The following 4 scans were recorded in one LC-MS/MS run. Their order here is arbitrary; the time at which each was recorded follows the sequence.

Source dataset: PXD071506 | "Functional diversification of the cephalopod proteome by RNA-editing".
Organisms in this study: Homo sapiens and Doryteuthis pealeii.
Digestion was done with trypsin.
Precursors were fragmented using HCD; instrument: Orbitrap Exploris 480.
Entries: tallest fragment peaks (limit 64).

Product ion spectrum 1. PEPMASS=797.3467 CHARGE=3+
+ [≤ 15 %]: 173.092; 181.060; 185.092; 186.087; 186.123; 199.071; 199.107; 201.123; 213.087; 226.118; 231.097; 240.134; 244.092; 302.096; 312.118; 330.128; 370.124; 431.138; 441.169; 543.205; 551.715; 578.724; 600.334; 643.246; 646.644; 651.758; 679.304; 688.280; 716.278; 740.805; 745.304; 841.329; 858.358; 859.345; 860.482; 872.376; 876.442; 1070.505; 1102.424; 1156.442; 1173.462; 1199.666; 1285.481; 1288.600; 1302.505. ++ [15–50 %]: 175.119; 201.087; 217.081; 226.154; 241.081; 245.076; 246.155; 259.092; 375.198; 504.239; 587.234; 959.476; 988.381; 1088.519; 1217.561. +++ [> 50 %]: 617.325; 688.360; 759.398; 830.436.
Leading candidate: DEGEKEGNENAEEEAAAIEEAR
Confidence: 99%
Marked peaks: 759.398 = y7; 688.360 = y6; 830.436 = y8; 617.325 = y5; 504.239 = y4; 959.476 = y9; 1088.519 = y10; 245.076 = b2; 217.081 = a2; 175.119 = y1; 259.092 = int EE; 587.234 = b11++; 246.155 = y2; 1217.561 = y11; 201.087 = int AE; 375.198 = y3; 241.081 = int EE-H2O; 988.381 = b9; 859.345 = b8; 330.128 = int AEE; 1302.505 = b12; 1102.424 = b10; 431.138 = b4; 1173.462 = b11; 302.096 = b3; 231.097 = int EE-CO; 688.280 = b6; 643.246 = b12-NH3++; 312.118 = int AEE-H2O; 244.092 = int NE; 551.715 = b10++; 1156.442 = b11-NH3; 716.278 = b13++; 1285.481 = b12-NH3; 1070.505 = y10-H2O; 745.304 = b7; 173.092 = int AE-CO; 651.758 = b12++; 186.087 = int NA; 543.205 = b10-NH3++; 578.724 = b11-NH3++; 841.329 = b8-H2O; 1288.600 = y12
Recorded at 61.9 min

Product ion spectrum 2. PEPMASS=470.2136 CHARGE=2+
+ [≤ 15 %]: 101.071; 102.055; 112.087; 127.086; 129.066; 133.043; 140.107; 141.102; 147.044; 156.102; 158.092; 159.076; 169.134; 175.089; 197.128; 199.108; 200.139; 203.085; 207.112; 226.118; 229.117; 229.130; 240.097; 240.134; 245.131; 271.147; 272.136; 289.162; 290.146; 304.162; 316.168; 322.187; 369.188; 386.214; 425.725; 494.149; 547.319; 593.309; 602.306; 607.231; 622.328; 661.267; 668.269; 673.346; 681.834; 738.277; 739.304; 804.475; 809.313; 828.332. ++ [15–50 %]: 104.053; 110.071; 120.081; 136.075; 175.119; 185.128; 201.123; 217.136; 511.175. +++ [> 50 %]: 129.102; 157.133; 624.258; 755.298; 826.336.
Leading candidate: IAMLC[Cysteinyl]NR
Confidence: 90%
Marked peaks: 755.298 = y5; 826.336 = y6; 157.133 = a2; 624.258 = y4; 185.128 = b2; 511.175 = y3; 104.053 = immonium M; 175.119 = y1; 217.136 = int ML-CO; 175.089 = int AM-CO; 289.162 = y2; 738.277 = y5-NH3; 494.149 = y3-NH3; 158.092 = y1-NH3; 203.085 = int AM; 607.231 = y4-NH3; 316.168 = b3; 245.131 = int ML; 112.087 = immonium R-NH3; 272.136 = y2-NH3; 809.313 = y6-NH3
Recorded at 36.6 min

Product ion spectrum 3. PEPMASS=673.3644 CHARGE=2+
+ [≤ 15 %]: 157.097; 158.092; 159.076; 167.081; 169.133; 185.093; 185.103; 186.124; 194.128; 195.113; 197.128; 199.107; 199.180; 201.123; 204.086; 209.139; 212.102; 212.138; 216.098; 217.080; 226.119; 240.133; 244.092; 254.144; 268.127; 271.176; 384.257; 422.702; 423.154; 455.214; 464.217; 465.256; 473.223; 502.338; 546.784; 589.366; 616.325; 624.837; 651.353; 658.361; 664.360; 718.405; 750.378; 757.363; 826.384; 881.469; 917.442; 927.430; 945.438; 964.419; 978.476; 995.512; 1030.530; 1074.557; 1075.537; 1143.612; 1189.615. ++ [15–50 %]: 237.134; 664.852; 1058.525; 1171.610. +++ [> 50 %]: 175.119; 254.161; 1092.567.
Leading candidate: PRPNYESTLIR
Confidence: 99%
Marked peaks: 1092.567 = y9; 254.161 = b2; 175.119 = y1; 664.852 = precursor-NH3++; 237.134 = b2-NH3; 1058.525 = b9; 1171.610 = b10; 589.366 = y5; 1143.612 = a10; 664.360 = precursor-H2O++; 616.325 = y10-NH3++; 757.363 = b6; 624.837 = y10++; 271.176 = y2-NH3; 464.217 = b8-H2O++; 546.784 = y9++; 158.092 = y1-NH3; 945.438 = b8; 927.430 = b8-H2O; 1030.530 = a9; 995.512 = y8; 881.469 = y7; 1075.537 = y9-NH3; 212.102 = int PN; 718.405 = y6; 473.223 = b8++; 1074.557 = y9-H2O; 917.442 = a8; 826.384 = b7-H2O; 422.702 = b7++; 384.257 = y3-NH3; 465.256 = b4; 502.338 = y4; 217.080 = int ES
Recorded at 45.4 min

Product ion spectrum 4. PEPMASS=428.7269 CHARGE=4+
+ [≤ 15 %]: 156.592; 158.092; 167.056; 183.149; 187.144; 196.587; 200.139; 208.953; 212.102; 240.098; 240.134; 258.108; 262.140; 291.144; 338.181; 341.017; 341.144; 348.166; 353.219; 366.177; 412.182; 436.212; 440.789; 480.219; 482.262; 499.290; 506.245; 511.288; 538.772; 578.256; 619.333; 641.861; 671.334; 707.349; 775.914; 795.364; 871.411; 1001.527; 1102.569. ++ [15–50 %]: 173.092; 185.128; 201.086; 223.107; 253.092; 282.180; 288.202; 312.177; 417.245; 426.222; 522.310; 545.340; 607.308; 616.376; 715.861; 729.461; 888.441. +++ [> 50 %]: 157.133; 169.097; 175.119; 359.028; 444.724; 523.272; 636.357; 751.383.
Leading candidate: PAIAEQTIHDLPNHR
Confidence: 99%
Marked peaks: 169.097 = b2; 157.133 = int AI-CO; 175.119 = y1; 523.272 = y4; 636.357 = y5; 751.383 = y6; 444.724 = y7++; 888.441 = y7; 253.092 = int HD; 185.128 = int AI; 282.180 = b3; 173.092 = int AE-CO; 312.177 = y2; 715.861 = y12++; 426.222 = y3; 201.086 = int AE; 607.308 = y10-NH3++; 506.245 = y4-NH3; 482.262 = b5; 353.219 = b4; 262.140 = y4++; 366.177 = int IHD; 538.772 = b10++; 156.592 = y2++; 707.349 = y12-NH3++; 158.092 = y1-NH3; 212.102 = int PN; 1102.569 = y9; 1001.527 = y8; 619.333 = y5-NH3; 871.411 = y7-NH3; 240.098 = int EQ-H2O; 671.334 = y11-H2O++; 436.212 = y7-NH3++; 258.108 = int EQ
Recorded at 49.5 min